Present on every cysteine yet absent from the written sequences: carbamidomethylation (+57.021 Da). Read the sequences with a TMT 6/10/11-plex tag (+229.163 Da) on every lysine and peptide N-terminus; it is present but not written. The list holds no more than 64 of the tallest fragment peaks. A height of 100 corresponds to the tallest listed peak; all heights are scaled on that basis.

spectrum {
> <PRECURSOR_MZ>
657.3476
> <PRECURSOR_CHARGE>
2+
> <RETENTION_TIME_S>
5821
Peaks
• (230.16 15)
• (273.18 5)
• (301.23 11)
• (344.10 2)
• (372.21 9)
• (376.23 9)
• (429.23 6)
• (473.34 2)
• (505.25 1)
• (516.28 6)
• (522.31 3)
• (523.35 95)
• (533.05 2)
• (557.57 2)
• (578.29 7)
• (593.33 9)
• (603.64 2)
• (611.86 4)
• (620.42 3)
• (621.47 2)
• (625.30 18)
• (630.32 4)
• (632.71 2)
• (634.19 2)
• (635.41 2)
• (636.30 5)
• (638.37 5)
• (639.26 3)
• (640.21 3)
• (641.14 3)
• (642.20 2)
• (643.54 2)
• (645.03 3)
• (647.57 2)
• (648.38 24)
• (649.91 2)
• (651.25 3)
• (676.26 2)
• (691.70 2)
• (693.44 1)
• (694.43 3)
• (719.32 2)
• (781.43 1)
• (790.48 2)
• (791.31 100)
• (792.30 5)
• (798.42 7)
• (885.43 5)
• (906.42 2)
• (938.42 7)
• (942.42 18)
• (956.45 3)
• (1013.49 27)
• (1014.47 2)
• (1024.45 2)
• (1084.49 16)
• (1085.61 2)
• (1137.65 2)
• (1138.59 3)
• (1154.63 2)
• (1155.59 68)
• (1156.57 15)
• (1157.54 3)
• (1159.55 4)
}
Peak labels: 376.23 -> y1 | 523.35 -> y2 | 638.37 -> y3 | 798.42 -> y4 | 885.43 -> y5 | 942.42 -> y6 | 1013.49 -> y7 | 301.23 -> b1 | 372.21 -> b2 | 429.23 -> b3 | 516.28 -> b4 | 676.26 -> b5 | 791.31 -> b6 | 938.42 -> b7 | 620.42 -> y3-H2O | 273.18 -> a1 | 648.38 -> prec-H2O^2 | 792.30 -> b6 iso1 | 1014.47 -> y7 iso1
Leading candidate: AAGSCDFK - 99%
Monoisotopic mass: 1312.6851 Da
Share of listed intensity explained: 59%
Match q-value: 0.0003
Observed mass: 1312.681 Da
Termini: one end was not made by the enzyme
Residues the ladder does not order: none

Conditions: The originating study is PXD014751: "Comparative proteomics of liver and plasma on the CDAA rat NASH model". The sample comes from Rattus norvegicus. Sample conditions: strain: Han Wistar (RjHan:WI); time: 12 weeks on diet; diet: CDAA and CSAA animals mixed in one TMT plex. Enzyme used for proteolysis: trypsin. Recorded with CID fragmentation (instrument: Orbitrap Fusion Lumos). Expect fragment mass errors of up to 0.5 m/z.